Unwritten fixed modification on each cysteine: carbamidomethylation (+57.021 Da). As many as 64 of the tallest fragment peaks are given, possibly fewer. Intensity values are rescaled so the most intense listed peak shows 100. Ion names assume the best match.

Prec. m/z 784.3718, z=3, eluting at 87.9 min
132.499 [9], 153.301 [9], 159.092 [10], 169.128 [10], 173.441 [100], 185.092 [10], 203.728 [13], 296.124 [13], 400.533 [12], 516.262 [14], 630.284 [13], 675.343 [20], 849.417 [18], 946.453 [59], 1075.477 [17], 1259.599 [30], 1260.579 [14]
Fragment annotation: y6 = 675.343, y8 +SS = 849.417, y9 +P = 946.453, y12 +PSE = 1259.599, y12(2+) = 630.284, b10-NH3 = 1075.477, internal PS = 185.092
Sequences that fit:
  YLAEDSNISVPSEPSSPQSSTR, low, 60%
  something unlisted, low, 40%
Measured neutral mass: 2350.094 Da

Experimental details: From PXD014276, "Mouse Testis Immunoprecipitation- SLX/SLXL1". The specimen is from Mus musculus. Conditions of this sample: material: testis lysate; treatment: SLX/SLXL1 antibody immunoprecipitation. Digestion of the proteins employed trypsin. The fragments were produced by HCD.